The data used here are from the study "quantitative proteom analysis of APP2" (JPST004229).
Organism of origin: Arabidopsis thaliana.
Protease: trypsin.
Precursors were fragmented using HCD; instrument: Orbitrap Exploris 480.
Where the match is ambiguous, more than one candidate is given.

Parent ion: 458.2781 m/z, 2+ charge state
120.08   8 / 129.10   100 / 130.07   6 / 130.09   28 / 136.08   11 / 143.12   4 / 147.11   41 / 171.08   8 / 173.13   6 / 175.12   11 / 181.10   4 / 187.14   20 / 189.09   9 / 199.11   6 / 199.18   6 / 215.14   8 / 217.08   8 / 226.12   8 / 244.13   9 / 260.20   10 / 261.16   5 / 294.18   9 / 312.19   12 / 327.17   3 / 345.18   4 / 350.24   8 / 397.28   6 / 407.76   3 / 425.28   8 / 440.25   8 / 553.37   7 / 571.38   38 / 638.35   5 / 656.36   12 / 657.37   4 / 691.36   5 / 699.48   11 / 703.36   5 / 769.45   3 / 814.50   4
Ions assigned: 129.10 (y1-H2O+), 147.11 (y1+), 571.38 (y5+), 130.09 (y1-NH3+), 187.14 (int(TL-CO)), 656.36 (b6+), 312.19 (int(PTL)), 699.48 (y6+), 260.20 (y2+), 189.09 (a2+), 244.13 (int(DK)), 294.18 (int(PTL-H2O)), 215.14 (int(TL)), 350.24 (y6++), 217.08 (b2+), 425.28 (int(PTLI)), 553.37 (y5-H2O+), 199.11 (int(PT)), 638.35 (b6-H2O+), 814.50 (y7+), 345.18 (b3+), 181.10 (int(PT-H2O)), 769.45 (b7+), 327.17 (b3-H2O+), 407.76 (y7++)
Proposed sequence: TDKPTLIK (near certain)
Modifications: none
Formula: C41H74N10O13
Theoretical neutral mass: 914.5437 Da
Mass error: -2.2 ppm
Share of listed intensity explained: 78%
Backbone bonds with an ion: 5 of 7